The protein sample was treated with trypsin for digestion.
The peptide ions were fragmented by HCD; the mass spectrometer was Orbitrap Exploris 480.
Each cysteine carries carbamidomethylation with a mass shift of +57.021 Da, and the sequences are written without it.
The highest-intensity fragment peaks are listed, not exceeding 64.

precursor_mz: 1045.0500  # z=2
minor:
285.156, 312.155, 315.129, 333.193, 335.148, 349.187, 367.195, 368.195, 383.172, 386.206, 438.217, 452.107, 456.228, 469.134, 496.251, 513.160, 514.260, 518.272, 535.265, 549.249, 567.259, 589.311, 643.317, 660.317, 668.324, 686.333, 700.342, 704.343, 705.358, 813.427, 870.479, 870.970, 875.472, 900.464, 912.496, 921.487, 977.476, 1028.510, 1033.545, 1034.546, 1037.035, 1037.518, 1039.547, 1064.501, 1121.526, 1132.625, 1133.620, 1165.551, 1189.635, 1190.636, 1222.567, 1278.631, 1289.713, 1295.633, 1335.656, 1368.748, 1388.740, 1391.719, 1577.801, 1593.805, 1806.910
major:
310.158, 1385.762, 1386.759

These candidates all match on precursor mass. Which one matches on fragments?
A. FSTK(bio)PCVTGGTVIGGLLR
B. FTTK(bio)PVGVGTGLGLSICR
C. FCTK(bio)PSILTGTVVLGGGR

Answer: B, FTTK(bio)PVGVGTGLGLSICR.

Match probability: 0.90
Assignments: y2 +CR 335.148; y4 +SI 535.265; y6 +GL 705.358; y8 +GL 875.472; y10 +GT 1033.545; y11 +V 1132.625; y12 +G 1189.635; y14 +PV 1385.762; y15++ +K(bio) 870.479; b4 704.343; b6 +PV 900.464; y14-NH3 1368.748; y16-NH3++ 912.496; b4-H2O 686.333; b8-NH3 1039.547; y10 isotope 1034.546; y11 isotope 1133.620; y12 isotope 1190.636